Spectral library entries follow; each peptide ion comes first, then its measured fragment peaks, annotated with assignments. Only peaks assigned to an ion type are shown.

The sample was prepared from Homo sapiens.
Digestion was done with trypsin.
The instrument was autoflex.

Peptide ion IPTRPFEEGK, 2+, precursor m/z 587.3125
204.131 2 y2
315.166 9 y3-H2O
333.178 4 y3
355.210 6 PTR internal
450.284 3 b4-H2O
451.262 3 b4-NH3
468.292 7 b4
521.764 4 y9-H2O++
522.266 10 y9-NH3++
530.773 100 y9++
578.307 12 prec-H2O++
578.807 13 prec-NH3++
599.330 5 PTRPF internal
688.319 4 y6-H2O
706.336 17 y6
712.411 10 b6
728.367 11 PTRPFE internal
813.462 9 a7
824.424 3 b7-NH3
841.455 18 b7
862.447 3 y7
942.508 5 a8
946.462 5 y8-NH3
963.490 23 y8
970.499 26 b8
1027.515 13 b9
1042.531 8 y9-H2O
1043.510 3 y9-NH3
1060.541 46 y9
Conf.: 0.99

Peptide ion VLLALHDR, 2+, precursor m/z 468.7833
213.163 3 b2
290.147 2 y2
298.210 3 LLA internal
306.163 2 y5++
326.245 2 b3
366.176 4 LHD internal
410.177 19 y3-NH3
419.252 3 y7++
427.201 19 y3
435.269 4 LALH internal
523.261 10 y4-NH3
540.283 27 y4
594.297 5 y5-NH3
611.324 65 y5
706.405 1 y6-H2O
707.378 7 y6-NH3
724.407 100 y6
819.479 3 y7-H2O
837.493 24 y7
Conf.: 0.99

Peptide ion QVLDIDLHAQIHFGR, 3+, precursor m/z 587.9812
512.277 44 y13+++
516.270 19 y4
539.793 17 y9++
558.298 14 b10-H2O++
558.794 25 b10-NH3++
581.979 80 prec-H2O+++
629.350 28 y5
711.361 55 y12++
711.862 60 y12++ iso1
757.408 21 y6
767.903 100 y13++
780.403 20 b7-NH3
817.434 17 y14++
828.446 80 y7
965.515 22 y8
Conf.: 0.99

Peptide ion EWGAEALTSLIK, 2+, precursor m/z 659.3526
260.198 7 y2
288.131 25 a2
298.114 11 b2-H2O
314.171 7 EAL internal
316.124 21 b2
355.138 37 b3-H2O
415.252 13 LTSL internal
426.172 20 b4-H2O
460.309 17 y4
555.217 16 b5-H2O
561.356 53 y5
594.832 12 y11++
626.253 12 b6-H2O
674.440 87 y6
727.464 11 y7-H2O
745.479 100 y7
856.505 16 y8-H2O
874.525 75 y8
927.408 7 b9-H2O
945.562 35 y9
1002.582 83 y10
1058.528 8 b10
Conf.: 0.99